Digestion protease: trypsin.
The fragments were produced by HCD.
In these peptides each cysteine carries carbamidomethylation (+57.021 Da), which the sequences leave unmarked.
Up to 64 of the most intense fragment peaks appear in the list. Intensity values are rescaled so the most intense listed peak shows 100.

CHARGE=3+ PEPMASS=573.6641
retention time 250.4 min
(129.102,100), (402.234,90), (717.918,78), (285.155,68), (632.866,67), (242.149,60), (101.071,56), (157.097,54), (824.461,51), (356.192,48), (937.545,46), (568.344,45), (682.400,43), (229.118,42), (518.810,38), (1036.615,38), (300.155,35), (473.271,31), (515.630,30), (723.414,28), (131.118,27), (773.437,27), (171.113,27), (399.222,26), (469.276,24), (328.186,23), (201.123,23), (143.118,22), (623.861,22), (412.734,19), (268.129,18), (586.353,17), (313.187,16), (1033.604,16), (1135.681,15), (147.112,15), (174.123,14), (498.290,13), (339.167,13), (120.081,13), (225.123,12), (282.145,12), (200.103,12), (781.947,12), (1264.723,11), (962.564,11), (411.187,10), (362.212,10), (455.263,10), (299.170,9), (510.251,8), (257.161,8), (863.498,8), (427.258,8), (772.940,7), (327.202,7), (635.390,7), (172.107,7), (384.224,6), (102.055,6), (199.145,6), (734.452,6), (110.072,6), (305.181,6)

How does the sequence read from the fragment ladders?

Precursor m/z 573.6641 at 3+ works out to 1717.970 Da neutral mass.

y ladder, read from the C-terminal end, beginning with water plus a proton (19.018):
y1 147.112: +128.094 = K
y3 305.181: +158.069 = possibly A + S, or G + T (order not shown)
y4 402.234: +97.053 = P
y5 473.271: +71.037 = A
y6 586.353: +113.082 = L/I
y7 723.414: +137.061 = H
y8 824.461: +101.047 = T
y9 937.545: +113.084 = L/I
y10 1036.615: +99.070 = V
y11 1135.681: +99.066 = V
y12 1264.723: +129.042 = E
Step from the final y ion to the whole peptide (MH+): 454.25 = residues left unassigned

b series, reading in from the N-terminus, initial value a proton (1.007):
b? 157.097: +156.090 = possibly R, or G + V (order not shown)
b? 285.155: +128.058 = Q
b? 356.192: +71.037 = A
b? 455.263: +99.071 = V

From these steps alone: (156.090 Da)QAVEVVLTHLAP(158.069 Da)K. I and L are not distinguished.

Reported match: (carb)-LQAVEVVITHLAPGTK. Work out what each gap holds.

156.090 = (carb)-L (calculated 156.090)
158.069 = GT (calculated 158.069)
Total: 1717.973 Da calculated, 1717.970 Da from the precursor.

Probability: 99%
Explained peaks: 101.071 imm. Q, 102.055 imm. E, 110.072 imm. H, 129.102 a1, 143.118 int. AV-CO, 147.112 y1, 157.097 b1, 171.113 int. AV, 172.107 int. QA-CO, 199.145 int. VV, 200.103 int. QA, 201.123 int. VE-CO, 229.118 int. VE, 257.161 a2, 268.129 b2-NH3, 282.145 int. AVE-H2O, 285.155 b2, 299.170 int. QAV, 300.155 int. AVE, 305.181 y3, 328.186 int. VEV, 339.167 b3-NH3, 356.192 b3, 362.212 y7²⁺, 384.224 y4-H2O, 399.222 int. AVEV, 402.234 y4, 412.734 y8²⁺, 427.258 int. VEVV, 455.263 b4, 469.276 y9²⁺, 473.271 y5, 518.810 y10²⁺, 568.344 y11²⁺, 586.353 y6, 623.861 b11²⁺, 632.866 y12²⁺, 682.400 y13²⁺, 717.918 y14²⁺, 723.414 y7, 772.940 y15-H2O²⁺, 773.437 y15-NH3²⁺, 781.947 y15²⁺, 824.461 y8, 937.545 y9, 1036.615 y10, 1135.681 y11, 1264.723 y12